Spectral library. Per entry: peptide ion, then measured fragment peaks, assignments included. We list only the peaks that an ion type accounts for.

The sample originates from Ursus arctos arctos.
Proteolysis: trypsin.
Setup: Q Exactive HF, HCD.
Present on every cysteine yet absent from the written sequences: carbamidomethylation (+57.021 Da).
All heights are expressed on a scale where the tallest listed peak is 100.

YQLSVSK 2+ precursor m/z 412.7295
72.081[13] = V immonium
84.045[2] = Q-17 immonium
84.081[5] = K-17 immonium
86.097[2] = L/I immonium
101.072[1] = Q immonium
129.103[9] = y1-18
130.087[4] = y1-17
136.076[100] = Y immonium
147.113[8] = y1
159.113[2] = int(SV-28)
183.113[5] = int(LS-18)
187.108[2] = int(SV)
201.124[4] = int(LS)
214.156[1] = int(QL-28)
216.135[6] = y2-18
234.145[25] = y2
242.151[2] = int(QL)
274.141[2] = int(SVS)
275.103[6] = b2-17
292.129[12] = b2
311.172[2] = int(QLS-18)
322.193[4] = y6-18^2+
329.184[1] = int(QLS)
333.214[6] = y3
387.223[2] = int(LSVS)
405.215[1] = b3
420.246[11] = y4
515.322[2] = y5-18
533.330[17] = y5
643.378[1] = y6-18
644.362[8] = y6-17
661.387[3] = y6
Certainty: very high

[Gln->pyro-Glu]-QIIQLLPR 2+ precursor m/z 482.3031
70.066[4] = P immonium
84.045[7] = a1
86.097[100] = L/I immonium
101.071[14] = Q immonium
175.119[13] = y1
197.129[9] = a2
207.114[1] = b2-18
214.155[2] = int(IQ-28)
225.123[4] = b2
242.150[21] = int(IQ)
255.145[10] = y2-17
272.172[43] = y2
310.212[6] = a3
338.208[13] = b3
355.237[7] = int(IIQ)
368.229[1] = y3-17
385.256[29] = y3
466.266[10] = b4
498.340[41] = y4
579.350[3] = b5
609.373[14] = y5-17
626.399[31] = y5
739.479[3] = y6
Certainty: very high

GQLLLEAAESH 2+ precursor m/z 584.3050
84.045[3] = E-18 immonium
86.097[24] = L/I immonium
101.071[3] = Q immonium
110.072[11] = H immonium
156.077[31] = y1
158.092[3] = a2
169.061[26] = b2-17
186.087[100] = b2
199.180[12] = int(LL-28)
201.087[4] = int(EA)
225.098[10] = y2-18
227.175[12] = int(LL)
243.109[33] = y2
243.134[4] = int(LE)
272.125[4] = int(EAA)
282.143[3] = b3-17
299.171[50] = b3
314.172[6] = int(LEA)
354.139[7] = y3-18
372.150[12] = y3
385.207[3] = int(LEAA)
395.231[3] = b4-17
412.255[7] = b4
443.188[14] = y4
514.226[23] = y5
625.257[11] = y6-18
643.267[20] = y6
756.352[32] = y7
869.438[17] = y8
982.523[8] = y9
Certainty: very high